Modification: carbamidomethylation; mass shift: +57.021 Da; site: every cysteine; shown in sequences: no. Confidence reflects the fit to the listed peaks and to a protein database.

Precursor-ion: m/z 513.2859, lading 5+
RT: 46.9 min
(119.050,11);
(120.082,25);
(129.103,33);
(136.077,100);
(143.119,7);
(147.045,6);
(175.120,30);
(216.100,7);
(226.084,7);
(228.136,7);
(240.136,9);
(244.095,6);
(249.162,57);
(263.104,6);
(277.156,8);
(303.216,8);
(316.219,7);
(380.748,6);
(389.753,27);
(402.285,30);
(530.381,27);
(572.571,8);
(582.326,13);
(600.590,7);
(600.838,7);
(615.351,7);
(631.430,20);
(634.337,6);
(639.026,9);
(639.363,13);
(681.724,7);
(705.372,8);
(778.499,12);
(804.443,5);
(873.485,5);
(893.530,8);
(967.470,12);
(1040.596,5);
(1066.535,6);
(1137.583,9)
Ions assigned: 175.120 -> y1, 303.216 -> y2, 402.285 -> y3, 530.381 -> y4, 631.430 -> y5, 316.219 -> y5^2, 778.499 -> y6, 389.753 -> y6^2, 893.530 -> y7, 1040.596 -> y8, 582.326 -> y14^3, 615.351 -> y15^3, 639.026 -> y16^3, 681.724 -> y17^3, 277.156 -> b2, 380.748 -> y6-H2O^2, 249.162 -> a2, 216.100 -> int. NE-CO, 226.084 -> int. NE-H2O, 228.136 -> int. LN, 244.095 -> int. NE, 263.104 -> int. FD, 120.082 -> F immonium, 136.077 -> Y immonium, 639.363 -> y16^3+i
Top hit: YLNEKAVSYRQVAFDFTKVKR
Chance of being right: 99%
Alternative assignments: none
Mods: none; Molecular formula: C118H184N32O32; Calculated monoisotopic mass: 2561.3754 Da; Share of listed intensity explained: 76%; Order not fixed by the main ion series: Y1-L2, N3-E4, S8-A13

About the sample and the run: Organism of origin: Homo sapiens. The proteins were cleaved with trypsin. Fragmentation used: HCD.